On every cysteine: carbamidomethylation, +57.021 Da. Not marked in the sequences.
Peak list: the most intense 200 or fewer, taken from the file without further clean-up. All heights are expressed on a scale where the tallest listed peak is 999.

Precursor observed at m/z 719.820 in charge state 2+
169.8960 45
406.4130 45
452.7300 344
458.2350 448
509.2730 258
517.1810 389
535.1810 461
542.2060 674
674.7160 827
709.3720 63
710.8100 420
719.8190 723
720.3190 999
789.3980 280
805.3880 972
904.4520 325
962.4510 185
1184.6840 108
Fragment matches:
y6+: 805.3880
y7+: 904.4520
y7++: 452.7300
b5+: 535.1810
b5-H2O+: 517.1810
parent-H2O++: 710.8100
parent++: 719.8190
internal-SVRD: 458.2350
parent++ isotope: 720.3190
Putative peptide: QGDM(ox)SVRDYSHK (low)

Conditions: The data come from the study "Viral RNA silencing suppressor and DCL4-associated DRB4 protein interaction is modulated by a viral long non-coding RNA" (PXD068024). Sample source (organism): Nicotiana benthamiana. Recorded for this sample: material: leaf; treatment: TurboID-EYFP-p14 (bait); extract: streptavidin enrichment of biotinylated proteins; dose: 200 µM biotin; time: 40 h post-infiltration plus 6 h biotin; method: timsTOF Pro 2, DDA. Peptides were produced with trypsin as the protease.